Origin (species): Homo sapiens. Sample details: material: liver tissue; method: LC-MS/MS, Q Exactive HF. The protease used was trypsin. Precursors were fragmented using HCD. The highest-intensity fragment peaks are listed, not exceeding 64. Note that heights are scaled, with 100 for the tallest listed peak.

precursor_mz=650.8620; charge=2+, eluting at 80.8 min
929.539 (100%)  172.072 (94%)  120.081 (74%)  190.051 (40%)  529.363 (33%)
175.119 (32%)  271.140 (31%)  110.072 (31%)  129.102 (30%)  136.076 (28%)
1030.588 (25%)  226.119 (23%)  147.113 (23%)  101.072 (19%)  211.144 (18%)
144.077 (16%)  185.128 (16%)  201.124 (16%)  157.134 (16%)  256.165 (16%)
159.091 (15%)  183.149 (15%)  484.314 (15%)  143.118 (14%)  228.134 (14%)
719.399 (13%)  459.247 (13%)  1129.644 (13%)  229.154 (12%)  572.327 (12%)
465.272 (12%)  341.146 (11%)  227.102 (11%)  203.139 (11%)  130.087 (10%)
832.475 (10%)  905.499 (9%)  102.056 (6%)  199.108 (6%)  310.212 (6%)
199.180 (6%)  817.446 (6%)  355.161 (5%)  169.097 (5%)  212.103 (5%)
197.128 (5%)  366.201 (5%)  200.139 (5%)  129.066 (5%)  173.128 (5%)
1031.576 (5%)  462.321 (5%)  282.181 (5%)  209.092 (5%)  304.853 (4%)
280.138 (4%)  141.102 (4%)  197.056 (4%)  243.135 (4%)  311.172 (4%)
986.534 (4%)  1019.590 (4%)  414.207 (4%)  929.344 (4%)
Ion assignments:
  175.119 y1 +R
  459.247 y3 +HF
  572.327 y4 +I
  719.399 y5 +F
  832.475 y6 +L
  929.539 y7 +P
  465.272 y7 2+
  1030.588 y8 +T
  1129.644 y9 +V
  172.072 b1 +(carb)-Q
  271.140 b2 +V
  355.161 b3-NH3
  144.077 a1
  173.128 internal VT-CO
  183.149 internal PL-CO
  199.108 internal TP
  201.124 internal VT
  211.144 internal PL
  101.072 imm Q
  110.072 imm H
  120.081 imm F
Sequences that fit:
  (carb)-QVTPLFIHFR [high]
Modifications: carbamylation on the N-terminus
Precursor mass error: +0.5 ppm
Intensity explained: 55%
Protein: Aminopeptidase N (ANPEP, P15144)
Position in protein: 725-734
Measured neutral mass: 1299.709 Da